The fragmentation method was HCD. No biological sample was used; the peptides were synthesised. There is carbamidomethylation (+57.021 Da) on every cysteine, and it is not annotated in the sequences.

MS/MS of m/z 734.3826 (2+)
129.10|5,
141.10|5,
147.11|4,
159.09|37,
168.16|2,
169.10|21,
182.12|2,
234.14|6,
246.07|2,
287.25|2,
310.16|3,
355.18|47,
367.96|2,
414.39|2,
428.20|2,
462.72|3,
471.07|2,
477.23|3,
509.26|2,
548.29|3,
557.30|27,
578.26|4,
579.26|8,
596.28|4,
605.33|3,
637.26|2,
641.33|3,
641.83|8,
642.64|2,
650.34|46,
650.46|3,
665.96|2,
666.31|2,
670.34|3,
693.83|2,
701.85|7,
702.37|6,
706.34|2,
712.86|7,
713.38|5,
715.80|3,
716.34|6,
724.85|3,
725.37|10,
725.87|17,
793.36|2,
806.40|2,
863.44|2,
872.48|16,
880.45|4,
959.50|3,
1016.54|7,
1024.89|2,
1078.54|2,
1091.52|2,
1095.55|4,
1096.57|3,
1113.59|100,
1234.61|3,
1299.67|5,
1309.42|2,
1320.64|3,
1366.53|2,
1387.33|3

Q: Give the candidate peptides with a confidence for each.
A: PAWPGSPAVKNESK
Est. probability: 0.99

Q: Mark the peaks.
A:
m/z 129.10: y1-H2O
m/z 141.10: a2
m/z 147.11: y1
m/z 159.09: W immonium
m/z 169.10: b2
m/z 234.14: y2
m/z 355.18: b3
m/z 477.23: y4
m/z 548.29: y11-H2O++
m/z 557.30: y11++
m/z 596.28: b6
m/z 605.33: y5
m/z 641.33: y12-H2O++
m/z 641.83: y12-NH3++
m/z 650.34: y12++
m/z 725.37: parent-H2O++
m/z 725.87: parent-NH3++
m/z 863.44: b9
m/z 872.48: y8
m/z 1016.54: y10
m/z 1096.57: y11-NH3
m/z 1113.59: y11
m/z 1299.67: y12

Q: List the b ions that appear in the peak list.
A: b2, b3, b6 and b9.

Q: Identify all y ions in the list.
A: y1, y2, y4, y5, y8, y10, y11 and y12.